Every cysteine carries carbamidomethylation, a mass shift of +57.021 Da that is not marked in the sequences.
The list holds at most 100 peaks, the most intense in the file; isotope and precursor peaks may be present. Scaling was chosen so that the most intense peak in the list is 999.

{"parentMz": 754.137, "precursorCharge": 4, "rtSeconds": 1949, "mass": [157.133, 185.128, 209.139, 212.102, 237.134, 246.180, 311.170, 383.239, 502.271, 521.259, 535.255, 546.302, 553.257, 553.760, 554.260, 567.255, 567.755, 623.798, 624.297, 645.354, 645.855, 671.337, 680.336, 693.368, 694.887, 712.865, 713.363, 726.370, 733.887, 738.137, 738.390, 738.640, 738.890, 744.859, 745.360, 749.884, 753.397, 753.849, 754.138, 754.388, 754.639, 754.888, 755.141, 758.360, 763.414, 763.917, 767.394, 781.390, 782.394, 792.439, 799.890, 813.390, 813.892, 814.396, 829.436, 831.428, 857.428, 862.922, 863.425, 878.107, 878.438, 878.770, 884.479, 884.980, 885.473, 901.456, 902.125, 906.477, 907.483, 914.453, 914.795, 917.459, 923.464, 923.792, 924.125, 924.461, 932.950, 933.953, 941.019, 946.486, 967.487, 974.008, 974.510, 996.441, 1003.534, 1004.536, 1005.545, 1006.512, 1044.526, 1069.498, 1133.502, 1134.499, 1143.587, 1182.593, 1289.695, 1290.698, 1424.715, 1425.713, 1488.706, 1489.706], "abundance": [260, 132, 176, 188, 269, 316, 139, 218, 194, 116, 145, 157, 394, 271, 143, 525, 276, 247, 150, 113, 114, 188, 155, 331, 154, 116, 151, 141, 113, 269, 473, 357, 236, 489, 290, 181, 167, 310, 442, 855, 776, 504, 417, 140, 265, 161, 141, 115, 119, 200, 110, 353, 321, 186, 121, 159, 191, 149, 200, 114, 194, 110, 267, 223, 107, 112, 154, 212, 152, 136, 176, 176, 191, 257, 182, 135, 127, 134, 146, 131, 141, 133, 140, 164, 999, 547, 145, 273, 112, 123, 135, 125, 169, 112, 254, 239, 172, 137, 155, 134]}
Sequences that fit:
#1 LAESERM(ox)YHLLEHVGTKPNVFYHVK (prob. 0.99)
Chemical formula: C137H209N37O38S; Calculated monoisotopic mass: 3012.5280 Da; Share of listed intensity explained: 74%; Backbone bonds with an ion: 16 of 24; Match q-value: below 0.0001; From protein: 4Fe-4S ferredoxin, iron-sulfur binding domain protein (Fjoh_1635, A5FJF2); Location: 991-1015; Protein's organism: Flavobacterium johnsoniae; Measured neutral mass: 3012.519 Da; Residues the ladder does not order: E3-Y8, G15-K17, V24-K25
Fragment assignments:
246.180  y(2)
383.239  y(3)
546.302  y(4)
693.368  y(5)
792.439  y(6)
906.477  y(7)
1003.534  y(8)
502.271  y(8)++
1289.695  y(11)
645.354  y(11)++
694.887  y(12)++
763.414  y(13)++
884.479  y(15)++
941.019  y(16)++
967.487  y(24)+++
185.128  b(2)
996.441  b(8)
1133.502  b(9)
567.255  b(9)++
623.798  b(10)++
680.336  b(11)++
1488.706  b(12)
744.859  b(12)++
813.390  b(13)++
862.922  b(14)++
923.464  b(23)+++
1069.498  b(9)-CH4SO
1182.593  b(10)-CH4SO
671.337  b(11)-H2O++
1424.715  b(12)-CH4SO
932.950  b(16)-H2O++
157.133  a(2)
738.137  precursor-CH4SO++++
749.884  precursor-NH3++++
754.138  precursor++++
209.139  internal HV-CO
212.102  internal PN
237.134  internal HV
311.170  internal PNV
758.360  internal PNVFYH
567.755  b(9)++ isotope
624.297  b(10)++ isotope
645.855  y(11)++ isotope
738.390  precursor-CH4SO++++ isotope
738.640  precursor-CH4SO++++ 2nd isotope
738.890  precursor-CH4SO++++ 3rd isotope
745.360  b(12)++ isotope
754.388  precursor++++ isotope
754.639  precursor++++ 2nd isotope
754.888  precursor++++ 3rd isotope
763.917  y(13)++ isotope
813.892  b(13)++ isotope
814.396  b(13)++ 2nd isotope
863.425  b(14)++ isotope
884.980  y(15)++ isotope
907.483  y(7) isotope
923.792  b(23)+++ isotope
924.125  b(23)+++ 2nd isotope
924.461  b(23)+++ 3rd isotope
1004.536  y(8) isotope
1005.545  y(8) 2nd isotope
1134.499  b(9) isotope
1290.698  y(11) isotope
1425.713  b(12)-CH4SO isotope
1489.706  b(12) isotope

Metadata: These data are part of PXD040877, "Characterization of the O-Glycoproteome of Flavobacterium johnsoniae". The material is from Flavobacterium johnsoniae UW101. Experimental condition: strain: UW101; extract: SDS-PAGE gel bands, trypsin digest. The digest was prepared with trypsin. Tandem mass spectra were obtained on Orbitrap Fusion Lumos.